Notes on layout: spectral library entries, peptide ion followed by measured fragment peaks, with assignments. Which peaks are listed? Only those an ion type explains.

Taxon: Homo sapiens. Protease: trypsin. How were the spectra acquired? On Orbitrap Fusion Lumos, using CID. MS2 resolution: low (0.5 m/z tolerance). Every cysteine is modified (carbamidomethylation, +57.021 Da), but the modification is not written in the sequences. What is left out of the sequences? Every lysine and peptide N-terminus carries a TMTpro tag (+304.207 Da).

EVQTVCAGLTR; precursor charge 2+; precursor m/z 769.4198
> 406.41	7% a1
> 434.33	54% b1
> 517.36	9% y5
> 533.55	28% b2
> 644.47	21% b3-NH3
> 660.36	7% y6-NH3
> 661.41	22% b3
> 677.40	23% y6
> 760.63	100% precursor-H2O++
> 762.35	14% b4
> 843.56	11% b5-H2O
> 861.43	31% b5
> 862.28	4% b5 isotope
> 877.46	24% y8
> 878.48	4% y8 isotope
> 1005.64	39% y9
> 1021.59	14% b6
> 1022.53	7% b6 isotope
> 1074.59	5% b7-H2O
> 1075.67	11% b7-NH3
> 1092.77	12% b7
> 1104.70	78% y10
> 1149.46	7% b8
> 1262.63	7% b9
> 1363.91	11% b10
> 1364.85	4% b10 isotope
ID confidence: 99%

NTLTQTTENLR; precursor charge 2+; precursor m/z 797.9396
> 402.37	7% y3
> 520.24	5% b2
> 531.26	3% y4
> 632.29	4% y5
> 633.39	13% b3
> 634.45	5% b3 isotope
> 733.26	4% y6
> 734.41	15% b4
> 735.49	6% b4 isotope
> 789.76	100% precursor-NH3++
> 861.46	4% y7
> 862.43	11% b5
> 863.44	5% b5 isotope
> 962.38	4% y8
> 963.40	19% b6
> 1075.54	3% y9
> 1193.52	3% b8
> 1420.73	2% b10
ID confidence: 99%